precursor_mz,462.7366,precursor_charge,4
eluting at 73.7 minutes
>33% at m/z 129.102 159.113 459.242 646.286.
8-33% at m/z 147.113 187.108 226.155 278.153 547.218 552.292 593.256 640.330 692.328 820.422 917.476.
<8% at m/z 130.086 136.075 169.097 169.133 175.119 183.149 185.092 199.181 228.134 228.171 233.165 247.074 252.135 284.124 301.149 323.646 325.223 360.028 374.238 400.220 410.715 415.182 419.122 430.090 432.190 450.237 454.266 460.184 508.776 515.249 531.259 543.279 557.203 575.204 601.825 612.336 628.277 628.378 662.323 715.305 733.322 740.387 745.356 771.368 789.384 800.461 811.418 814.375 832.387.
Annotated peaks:
y1-H2O 129.10
y1-NH3 130.09
y1 147.11
internal VS-CO 159.11
internal VS-H2O 169.10
internal VS 187.11
internal PK 226.16
b2 228.17
internal DM 247.07
y2 278.15
internal KGD 301.15
b6++ 323.65
internal VPK 325.22
b4 400.22
y7++ 410.72
internal VEGE 415.18
internal GDMD 419.12
internal KGDM 432.19
y8-H2O++ 450.24
internal PKVE 454.27
y8++ 459.24
y9++ 508.78
b5 531.26
y10++ 552.29
y5 593.26
y11++ 601.83
b6-H2O 628.28
internal PKVEGE 640.33
b6 646.29
y6 692.33
b7 745.36
b8-H2O 814.38
y7 820.42
b8 832.39
y8 917.48
Best match: VKGDMDVSVPKVEGEMK
Estimated probability: 99%
Mods: none; Elemental formula: C78H134N20O27S2; Precursor error: +0.2 ppm; Intensity explained: 86%; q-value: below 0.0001; Protein: Neuroblast differentiation-associated protein AHNAK (AHNAK, Q09666); Protein's organism: Homo sapiens; Precursor neutral mass: 1846.917 Da; Order taken from the database: V1-K2, G3-D4, E13-E15

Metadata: Species listed for the study: Homo sapiens and Mus musculus. Cleavage enzyme: trypsin. What were the spectra measured on? Q Exactive.